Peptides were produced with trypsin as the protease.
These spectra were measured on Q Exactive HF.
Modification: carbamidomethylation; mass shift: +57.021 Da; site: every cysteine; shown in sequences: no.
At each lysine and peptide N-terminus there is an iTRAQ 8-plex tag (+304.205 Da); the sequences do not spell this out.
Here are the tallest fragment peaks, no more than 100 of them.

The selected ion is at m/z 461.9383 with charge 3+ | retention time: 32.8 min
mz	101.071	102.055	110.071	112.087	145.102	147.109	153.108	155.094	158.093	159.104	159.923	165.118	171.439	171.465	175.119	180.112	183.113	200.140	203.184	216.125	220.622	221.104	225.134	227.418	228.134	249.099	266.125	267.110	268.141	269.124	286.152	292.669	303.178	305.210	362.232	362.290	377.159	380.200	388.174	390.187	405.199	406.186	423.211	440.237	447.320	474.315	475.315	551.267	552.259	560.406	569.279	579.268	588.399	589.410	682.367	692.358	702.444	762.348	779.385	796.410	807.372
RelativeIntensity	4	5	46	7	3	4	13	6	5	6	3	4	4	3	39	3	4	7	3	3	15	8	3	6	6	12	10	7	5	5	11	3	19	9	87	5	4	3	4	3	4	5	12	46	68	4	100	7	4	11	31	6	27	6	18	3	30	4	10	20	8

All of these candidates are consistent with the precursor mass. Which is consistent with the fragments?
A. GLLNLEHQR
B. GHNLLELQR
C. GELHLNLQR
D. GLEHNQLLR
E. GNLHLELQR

A, GLLNLEHQR.

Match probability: 0.99
Peak labels: immonium Q 101.071, immonium E 102.055, immonium H 110.071, immonium R-NH3 112.087, y1-NH3 158.093, y1 175.119, internal LN-CO 200.140, y3++ 220.622, internal LN 228.134, internal EH-H2O 249.099, internal HQ 266.125, internal EH 267.110, y2-NH3 286.152, y2 303.178, cleaved tag 305.210, b1 362.232, y6-NH3++ 390.187, y3-NH3 423.211, y3 440.237, a2 447.320, b2 475.315, y4-H2O 551.267, y4-NH3 552.259, a3 560.406, y4 569.279, b3 588.399, y5 682.367, b4 702.444, y6-NH3 779.385, y6 796.410